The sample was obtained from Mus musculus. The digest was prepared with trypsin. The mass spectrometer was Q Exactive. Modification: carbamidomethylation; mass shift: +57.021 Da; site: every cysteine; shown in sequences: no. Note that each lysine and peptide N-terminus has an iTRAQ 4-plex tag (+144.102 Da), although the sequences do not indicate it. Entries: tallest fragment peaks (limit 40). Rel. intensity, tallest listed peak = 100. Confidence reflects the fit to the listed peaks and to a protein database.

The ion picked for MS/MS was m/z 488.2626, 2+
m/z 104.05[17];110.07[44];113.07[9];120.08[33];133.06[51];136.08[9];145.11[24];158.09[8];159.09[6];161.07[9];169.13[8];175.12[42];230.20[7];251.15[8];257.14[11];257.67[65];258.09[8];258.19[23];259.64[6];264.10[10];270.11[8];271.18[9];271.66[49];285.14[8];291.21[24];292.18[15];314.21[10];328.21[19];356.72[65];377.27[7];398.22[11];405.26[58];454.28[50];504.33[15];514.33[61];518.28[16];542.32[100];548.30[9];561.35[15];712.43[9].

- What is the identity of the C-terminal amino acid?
  That is asparagine (N).

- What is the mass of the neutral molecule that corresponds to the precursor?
  974.511 Da, obtained as 2 × (m/z − 1.00728).

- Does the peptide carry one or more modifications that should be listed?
  No, none to report.

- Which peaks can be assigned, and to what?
  133.06 y1+ +N
264.10 y2+ +M
258.19 b1+ +L
405.26 b2+ +F
542.32 b3+ +H
328.21 b4++ +L
712.43 b5+ +G
356.72 b5++
230.20 a1+
377.27 a2+
514.33 a3+
251.15 int. HL
257.14 int. FH-CO
285.14 int. FH
398.22 int. FHL
104.05 Imm-M
110.07 Imm-H
120.08 Imm-F
145.11 cleaved tag

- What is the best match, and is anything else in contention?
  LFHLGMN
Certainty: 0.99
Could also be: none in contention

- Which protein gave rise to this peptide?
  Sulfide:quinone oxidoreductase, mitochondrial (Sqor, Q9R112), residues 444 to 450.

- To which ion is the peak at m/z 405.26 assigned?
  m/z 405.26 is assigned as b2+, that is, the first 2 residues (LF), charge 1+.